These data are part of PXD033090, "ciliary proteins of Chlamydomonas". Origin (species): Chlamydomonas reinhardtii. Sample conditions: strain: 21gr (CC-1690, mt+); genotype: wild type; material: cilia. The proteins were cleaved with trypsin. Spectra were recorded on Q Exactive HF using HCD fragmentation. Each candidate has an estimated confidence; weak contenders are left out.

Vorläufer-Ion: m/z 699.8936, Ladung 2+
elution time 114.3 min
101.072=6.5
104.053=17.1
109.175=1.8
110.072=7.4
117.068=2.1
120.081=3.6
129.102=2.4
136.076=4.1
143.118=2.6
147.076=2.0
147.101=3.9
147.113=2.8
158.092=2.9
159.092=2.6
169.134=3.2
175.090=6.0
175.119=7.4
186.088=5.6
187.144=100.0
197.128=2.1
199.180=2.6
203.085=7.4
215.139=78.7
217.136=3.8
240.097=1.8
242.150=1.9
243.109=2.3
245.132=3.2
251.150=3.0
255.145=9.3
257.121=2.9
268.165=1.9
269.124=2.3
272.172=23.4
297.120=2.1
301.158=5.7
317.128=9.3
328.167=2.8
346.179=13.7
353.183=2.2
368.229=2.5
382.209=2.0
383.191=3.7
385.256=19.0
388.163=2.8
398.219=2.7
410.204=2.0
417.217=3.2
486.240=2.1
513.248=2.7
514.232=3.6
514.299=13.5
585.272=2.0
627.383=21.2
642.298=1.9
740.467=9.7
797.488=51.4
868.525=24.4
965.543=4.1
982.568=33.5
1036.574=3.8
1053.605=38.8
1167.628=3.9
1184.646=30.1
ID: TLMANAGLLELPR, confident
Elemental formula: C61H107N17O18S; Calculated monoisotopic mass: 1397.7701 Da; Explained intensity: 87%; Bond coverage: 11 of 12; Protein match: adenylate kinase (CHLRE_12g519950v5, A0A2K3D425); Location: 1956-1968; Organism: Chlamydomonas reinhardtii; Observed mass: 1397.773 Da
Peak assignments: 104.053: imm M, 158.092: y1-NH3, 175.090: int. MA-CO, 175.119: y1, 186.088: int. AN, 187.144: a2, 197.128: b2-H2O, 203.085: int. MA, 215.139: b2, 217.136: int. LM-CO, 242.150: int. AGL, 243.109: int. NAG, 245.132: int. LM, 255.145: y2-NH3, 272.172: y2, 317.128: int. MAN, 328.167: b3-H2O, 346.179: b3, 368.229: y3-NH3, 385.256: y3, 388.163: int. MANA, 417.217: b4, 513.248: b5-H2O, 514.232: b5-NH3, 514.299: y4, 585.272: b6-NH3, 627.383: y5, 642.298: b7-NH3, 740.467: y6, 797.488: y7, 868.525: y8, 965.543: y9-NH3, 982.568: y9, 1036.574: y10-NH3, 1053.605: y10, 1167.628: y11-NH3, 1184.646: y11